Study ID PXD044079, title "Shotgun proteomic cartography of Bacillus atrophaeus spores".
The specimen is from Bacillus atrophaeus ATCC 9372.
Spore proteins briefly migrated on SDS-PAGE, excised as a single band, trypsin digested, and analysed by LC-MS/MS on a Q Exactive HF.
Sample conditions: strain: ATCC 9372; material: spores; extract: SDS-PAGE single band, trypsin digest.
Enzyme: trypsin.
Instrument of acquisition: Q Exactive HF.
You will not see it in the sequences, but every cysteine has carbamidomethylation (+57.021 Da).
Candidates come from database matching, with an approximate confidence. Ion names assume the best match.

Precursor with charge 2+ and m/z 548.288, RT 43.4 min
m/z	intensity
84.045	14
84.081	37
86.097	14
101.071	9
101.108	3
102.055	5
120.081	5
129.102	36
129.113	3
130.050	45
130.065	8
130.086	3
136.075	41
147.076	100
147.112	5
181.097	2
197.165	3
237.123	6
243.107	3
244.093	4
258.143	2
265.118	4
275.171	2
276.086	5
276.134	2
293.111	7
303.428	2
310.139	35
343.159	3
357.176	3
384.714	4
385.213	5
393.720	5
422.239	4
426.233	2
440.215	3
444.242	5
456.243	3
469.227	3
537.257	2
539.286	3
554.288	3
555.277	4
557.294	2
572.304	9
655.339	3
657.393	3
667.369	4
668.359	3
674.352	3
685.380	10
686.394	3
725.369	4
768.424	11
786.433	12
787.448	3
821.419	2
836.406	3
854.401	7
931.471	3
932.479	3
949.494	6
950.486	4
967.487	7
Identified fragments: 147.076 y1+ | 310.139 y2+ | 444.242 b4+ | 572.304 b5+ | 685.380 b6+ | 786.433 b7+ | 393.720 b7++ | 949.494 b8+ | 130.050 y1-NH3+ | 293.111 y2-NH3+ | 426.233 b4-H2O+ | 554.288 b5-H2O+ | 555.277 b5-NH3+ | 667.369 b6-H2O+ | 668.359 b6-NH3+ | 768.424 b7-H2O+ | 384.714 b7-H2O++ | 932.479 b8-NH3+ | 101.108 a1+ | 657.393 a6+ | 539.286 parent-H2O++ | 237.123 int TY-CO | 244.093 int DQ | 265.118 int TY | 343.159 int VDQ | 357.176 int DQI | 456.243 int VDQI | 84.045 imm Q-NH3 | 84.081 imm K-NH3 | 86.097 imm L/I | 101.071 imm Q | 136.075 imm Y
Top hit: KTVDQITYQ
Estimated confidence: near certain, 99%
PTMs: none
Formula: C48H78N12O17
Calculated monoisotopic mass: 1094.5608 Da
Matched intensity: 74%
Bond coverage: 5 of 8
From protein: YsdC (BATR1942_12190, A0ABN3ZCD1)
Protein positions: 353-361
Neutral mass: 1094.561 Da
Stretches of unproven order: K1-D4